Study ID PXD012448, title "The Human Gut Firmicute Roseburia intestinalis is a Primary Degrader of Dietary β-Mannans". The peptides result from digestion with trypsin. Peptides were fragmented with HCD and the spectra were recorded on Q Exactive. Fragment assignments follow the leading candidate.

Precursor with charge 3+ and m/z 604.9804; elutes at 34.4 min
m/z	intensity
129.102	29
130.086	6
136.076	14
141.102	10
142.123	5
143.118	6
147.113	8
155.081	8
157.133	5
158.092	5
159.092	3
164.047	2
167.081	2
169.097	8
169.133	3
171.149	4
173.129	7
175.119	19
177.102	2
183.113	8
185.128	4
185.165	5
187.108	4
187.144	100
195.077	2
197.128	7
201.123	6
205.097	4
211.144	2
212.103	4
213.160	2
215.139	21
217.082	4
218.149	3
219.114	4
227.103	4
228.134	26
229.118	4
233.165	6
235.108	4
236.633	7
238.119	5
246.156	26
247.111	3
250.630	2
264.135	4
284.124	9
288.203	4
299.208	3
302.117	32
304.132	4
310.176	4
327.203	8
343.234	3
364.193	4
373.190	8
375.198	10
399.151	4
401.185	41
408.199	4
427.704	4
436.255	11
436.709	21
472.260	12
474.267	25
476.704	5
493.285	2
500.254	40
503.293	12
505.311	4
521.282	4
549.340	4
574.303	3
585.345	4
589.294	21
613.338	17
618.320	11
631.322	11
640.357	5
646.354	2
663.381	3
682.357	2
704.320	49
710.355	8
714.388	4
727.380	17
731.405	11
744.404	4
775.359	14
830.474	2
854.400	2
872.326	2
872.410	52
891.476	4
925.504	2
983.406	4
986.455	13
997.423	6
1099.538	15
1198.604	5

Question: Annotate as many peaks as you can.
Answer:
* 187.144 = a2
* 872.410 = y8
* 704.320 = y6
* 401.185 = internal PGM[Oxidation]V
* 500.254 = internal PGM[Oxidation]VV
* 302.117 = internal PGM[Oxidation]
* 246.156 = y2
* 228.134 = internal IN
* 474.267 = y4
* 589.294 = y5
* 436.709 = y8++
* 215.139 = b2
* 175.119 = y1
* 613.338 = internal PGM[Oxidation]VVI
* 1099.538 = y10
* 775.359 = y7
* 986.455 = y9
* 141.102 = internal PA-CO
* 375.198 = y3
* 284.124 = internal PAD
* 155.081 = internal PG
* 169.097 = internal PA
* 327.203 = internal VIN
* 197.128 = b2-H2O
* 201.123 = internal VE-CO
* 185.165 = internal VI-CO
* 1198.604 = y11
* 158.092 = y1-NH3
* 304.132 = internal GM[Oxidation]V
* 399.151 = internal PADD
* 219.114 = internal M[Oxidation]V-CO
* 229.118 = internal VE
* 212.103 = internal NP
* 427.704 = y8-H2O++
* 714.388 = b7
* 247.111 = internal M[Oxidation]V
* 854.400 = y8-H2O
* 211.144 = internal IP
* 213.160 = internal VI

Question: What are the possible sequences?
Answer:
  TIPGM[Oxidation]VVINPADDVEAR - 0.98

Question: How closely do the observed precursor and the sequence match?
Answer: The calculated m/z is 604.9769, so the error is +5.9 ppm.

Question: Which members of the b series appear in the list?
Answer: b2 and b7.

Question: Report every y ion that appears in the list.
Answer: y1, y2, y3, y4, y5, y6, y7, y8, y9, y10 and y11.